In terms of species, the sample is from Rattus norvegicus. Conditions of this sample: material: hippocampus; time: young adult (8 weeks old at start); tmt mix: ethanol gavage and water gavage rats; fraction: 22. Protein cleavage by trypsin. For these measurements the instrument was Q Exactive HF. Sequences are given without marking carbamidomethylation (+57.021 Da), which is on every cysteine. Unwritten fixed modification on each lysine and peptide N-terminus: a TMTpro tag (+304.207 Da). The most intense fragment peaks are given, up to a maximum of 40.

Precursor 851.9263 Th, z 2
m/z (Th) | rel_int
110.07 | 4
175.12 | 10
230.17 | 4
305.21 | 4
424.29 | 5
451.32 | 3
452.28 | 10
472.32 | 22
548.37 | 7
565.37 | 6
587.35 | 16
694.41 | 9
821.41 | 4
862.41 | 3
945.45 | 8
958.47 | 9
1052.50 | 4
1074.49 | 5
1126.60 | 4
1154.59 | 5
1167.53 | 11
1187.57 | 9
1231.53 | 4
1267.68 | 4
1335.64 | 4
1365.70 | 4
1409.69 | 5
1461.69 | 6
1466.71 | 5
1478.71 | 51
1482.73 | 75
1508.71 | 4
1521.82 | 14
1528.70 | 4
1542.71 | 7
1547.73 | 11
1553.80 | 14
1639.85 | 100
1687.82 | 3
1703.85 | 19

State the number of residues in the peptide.
It contains 11 residues.

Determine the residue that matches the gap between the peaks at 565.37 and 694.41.
Peak-to-peak difference 129.04; matches glutamate (E), residue mass 129.04.

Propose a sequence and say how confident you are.
FLEM[Oxidation]CDDLLAR [0.99]

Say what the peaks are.
mz,ion
175.12,y1
305.21,intact tag
424.29,a1
452.28,b1
472.32,y4
565.37,b2
587.35,y5
694.41,b3
862.41,y7
945.45,y8-CH4SO
1052.50,b6-CH4SO
1074.49,y9-CH4SO
1167.53,b7-CH4SO
1187.57,y10-CH4SO
1231.53,b7

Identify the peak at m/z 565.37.
What appears at m/z 565.37 is b2, namely the first 2 residues (FL), charge 1+.

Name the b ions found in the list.
b1, b2, b3 and b7.

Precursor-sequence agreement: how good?
The theoretical value, m/z 851.9268, yields a relative error of -0.6 ppm.

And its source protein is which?
Heat shock 70 kDa protein 4 (Hspa4, O88600), residues 306 to 316.